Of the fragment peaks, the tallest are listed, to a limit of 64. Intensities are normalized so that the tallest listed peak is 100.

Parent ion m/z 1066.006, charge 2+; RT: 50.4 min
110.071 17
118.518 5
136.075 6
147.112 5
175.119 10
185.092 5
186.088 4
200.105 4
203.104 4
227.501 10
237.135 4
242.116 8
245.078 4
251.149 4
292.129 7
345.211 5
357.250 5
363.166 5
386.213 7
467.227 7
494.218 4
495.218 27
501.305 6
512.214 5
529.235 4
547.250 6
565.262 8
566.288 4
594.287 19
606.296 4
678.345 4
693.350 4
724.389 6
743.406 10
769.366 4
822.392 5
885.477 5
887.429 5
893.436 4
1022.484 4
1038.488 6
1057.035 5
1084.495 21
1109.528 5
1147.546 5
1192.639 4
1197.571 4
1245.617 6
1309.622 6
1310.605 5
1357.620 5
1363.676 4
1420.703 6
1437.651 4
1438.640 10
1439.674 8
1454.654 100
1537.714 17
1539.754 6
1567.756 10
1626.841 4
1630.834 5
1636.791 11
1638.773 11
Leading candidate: DELHVVEAEAMNYEGSPIK (prob. 0.99)
PTMs: none
Calculated mass: 2129.9939 Da
Backbone bonds with an ion: 12 of 18
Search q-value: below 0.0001
Measured neutral mass: 2129.997 Da
Order not shown by the fragments: D1-E2, M11-E14, G15-S16, P17-I18
Fragment annotation: 495.218 is b4, 594.287 is b5, 110.071 is imm H, 1537.714 is y14, 1636.791 is y15, 1438.640 is y13, 242.116 is int(GSP), 467.227 is a4, 1038.488 is y9, 1309.622 is y12, 501.305 is y5, 136.075 is imm Y, 357.250 is y3, 887.429 is y16²⁺, 147.112 is y1, 1109.528 is y10, 822.392 is b7, 769.366 is y14²⁺, 1022.484 is b9, 693.350 is b6, 893.436 is b8, 245.078 is b2

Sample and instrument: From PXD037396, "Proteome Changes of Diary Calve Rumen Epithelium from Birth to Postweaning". The sample was sourced from Bos taurus. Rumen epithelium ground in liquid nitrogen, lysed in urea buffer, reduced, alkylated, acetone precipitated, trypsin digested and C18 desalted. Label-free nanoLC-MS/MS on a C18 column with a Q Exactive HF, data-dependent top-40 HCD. The protease used was trypsin. Fragmentation: HCD; instrument: Q Exactive HF.